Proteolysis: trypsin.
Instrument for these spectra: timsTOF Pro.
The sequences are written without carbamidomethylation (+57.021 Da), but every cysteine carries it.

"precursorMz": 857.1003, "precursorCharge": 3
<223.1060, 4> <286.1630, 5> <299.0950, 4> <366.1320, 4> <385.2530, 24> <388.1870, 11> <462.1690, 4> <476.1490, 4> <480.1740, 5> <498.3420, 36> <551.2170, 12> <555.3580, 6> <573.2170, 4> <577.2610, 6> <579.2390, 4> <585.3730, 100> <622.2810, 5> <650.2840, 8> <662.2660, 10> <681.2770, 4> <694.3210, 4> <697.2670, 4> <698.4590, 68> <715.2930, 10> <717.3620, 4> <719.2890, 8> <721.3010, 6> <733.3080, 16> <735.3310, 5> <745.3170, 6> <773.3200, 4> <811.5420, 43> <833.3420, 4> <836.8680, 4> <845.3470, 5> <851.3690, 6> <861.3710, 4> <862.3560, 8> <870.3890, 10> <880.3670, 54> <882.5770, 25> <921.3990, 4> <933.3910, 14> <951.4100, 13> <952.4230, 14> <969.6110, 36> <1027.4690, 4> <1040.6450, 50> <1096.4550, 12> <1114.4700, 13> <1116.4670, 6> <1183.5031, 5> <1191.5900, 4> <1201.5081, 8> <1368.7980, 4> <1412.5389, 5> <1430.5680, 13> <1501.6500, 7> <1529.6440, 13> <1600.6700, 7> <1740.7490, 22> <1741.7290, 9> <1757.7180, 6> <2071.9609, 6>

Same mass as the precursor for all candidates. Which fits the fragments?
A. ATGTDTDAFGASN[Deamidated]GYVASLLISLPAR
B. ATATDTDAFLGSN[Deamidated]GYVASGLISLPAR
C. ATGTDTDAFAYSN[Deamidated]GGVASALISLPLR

Final answer: C, ATGTDTDAFAYSN[Deamidated]GGVASALISLPLR. Count the b and y ions that match: 10 for A, 1 for B and 19 for C.

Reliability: high
Explained peaks:
ion	m/z
y5+	585.3730
y6+	698.4590
b9+	880.3670
y10+	1040.6450
y7+	811.5420
y4+	498.3420
y9+	969.6110
y8+	882.5770
y3+	385.2530
b19-H2O+	1740.7490
b8+	733.3080
b10-H2O+	933.3910
b11+	1114.4700
b10+	951.4100
b15+	1430.5680
b16+	1529.6440
b11-H2O+	1096.4550
b7+	662.2660
b8-H2O+	715.2930
b19-NH3+	1741.7290
b9-H2O+	862.3560
b12+	1201.5081
a16+	1501.6500
b17+	1600.6700
b22+	2071.9609
b12-H2O+	1183.5031
internal YSN[Deamidated]	366.1320
y14+	1368.7980